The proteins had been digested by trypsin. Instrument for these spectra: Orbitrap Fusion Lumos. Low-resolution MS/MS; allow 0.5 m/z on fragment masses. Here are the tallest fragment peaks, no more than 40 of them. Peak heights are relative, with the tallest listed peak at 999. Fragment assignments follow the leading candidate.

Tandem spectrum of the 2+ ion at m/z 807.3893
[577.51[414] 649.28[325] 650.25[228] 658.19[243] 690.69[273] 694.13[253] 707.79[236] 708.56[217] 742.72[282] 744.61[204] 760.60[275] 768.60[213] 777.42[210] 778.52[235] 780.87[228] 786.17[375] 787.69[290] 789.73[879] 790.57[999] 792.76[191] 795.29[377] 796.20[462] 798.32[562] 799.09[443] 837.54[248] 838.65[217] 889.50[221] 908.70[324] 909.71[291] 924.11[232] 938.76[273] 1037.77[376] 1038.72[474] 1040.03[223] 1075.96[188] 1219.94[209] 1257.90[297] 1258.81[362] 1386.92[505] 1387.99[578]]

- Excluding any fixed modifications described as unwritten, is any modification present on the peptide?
  Modifications to report: none.

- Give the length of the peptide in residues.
  14 amino acid residues.

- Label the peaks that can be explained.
  577.51 -> y5 or b5, 690.69 -> y6, 694.13 -> y12^2, 760.60 -> b7-NH3, 777.42 -> b7, 798.32 -> precursor-H2O^2, 837.54 -> y7, 908.70 -> y8, 1037.77 -> y9, 1257.90 -> y11, 1386.92 -> y12

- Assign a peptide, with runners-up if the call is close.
  NIEGYEAFIEEATK
Certainty: 99%
Could also be: none in contention

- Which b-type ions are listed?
  b7.

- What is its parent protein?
  Macro domain-containing protein (SELMODRAFT_443419, D8S161), residues 367 to 380; it is shared, with other genes numbering 1.